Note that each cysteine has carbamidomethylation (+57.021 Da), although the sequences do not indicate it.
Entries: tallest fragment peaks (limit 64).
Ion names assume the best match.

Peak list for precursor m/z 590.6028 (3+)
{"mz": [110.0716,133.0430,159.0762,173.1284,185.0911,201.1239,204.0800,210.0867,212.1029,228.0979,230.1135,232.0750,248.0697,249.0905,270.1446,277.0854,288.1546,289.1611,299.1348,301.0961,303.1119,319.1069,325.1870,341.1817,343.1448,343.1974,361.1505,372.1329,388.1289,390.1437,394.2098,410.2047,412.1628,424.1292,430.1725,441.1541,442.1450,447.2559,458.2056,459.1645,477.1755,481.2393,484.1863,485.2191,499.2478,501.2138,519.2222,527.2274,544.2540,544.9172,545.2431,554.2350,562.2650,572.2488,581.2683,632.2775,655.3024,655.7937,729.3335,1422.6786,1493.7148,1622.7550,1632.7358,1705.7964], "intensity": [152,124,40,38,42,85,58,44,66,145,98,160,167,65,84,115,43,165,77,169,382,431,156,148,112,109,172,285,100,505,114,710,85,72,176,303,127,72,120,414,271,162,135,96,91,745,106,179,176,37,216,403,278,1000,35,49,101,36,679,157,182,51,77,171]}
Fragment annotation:
m/z 110.0716: imm. H
m/z 249.0905: a2
m/z 277.0854: b2
m/z 289.1611: y2
m/z 481.2393: y8-H2O 2+
m/z 632.2775: y5
m/z 655.3024: y11 2+
m/z 729.3335: y6
m/z 1422.6786: y12
m/z 1493.7148: y13
m/z 1622.7550: y14
Sequence: M[Oxidation]EAINESLHPPMDNR
Chance of being right: 0.99
Next best: none close
PTMs: oxidation on M1
Molecular formula: C72H116N22O26S2
Theoretical neutral mass: 1768.7873 Da
Explained intensity: 16%
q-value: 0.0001
Protein: Arabinose operon regulatory protein (araC, P0A9E1)
Taxon: Escherichia coli
Observed mass: 1768.787 Da
Residues the ladder does not order: N5-H9, P11-D13, N14-R15

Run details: Sampled organism(s): Escherichia coli. Minicells purified and lysed; anti-GFP pull-down of MS2-GFP-bound mRNA-protein complexes; on-bead trypsin digestion, C18 stage tips; nano-UPLC (Easy-nLC1000) 240-min gradient on Q Exactive Plus, HCD; MaxQuant/Perseus analysis. Sample conditions: strain: chi1488 (minicell-producing); material: minicells (cell poles); extract: anti-GFP pull-down of MS2-GFP-bound RNA, on-bead tryptic digest. enzyme=trypsin. Instrument | Q Exactive Plus. The software merged each recognised isotope cluster into one peak at charge 1.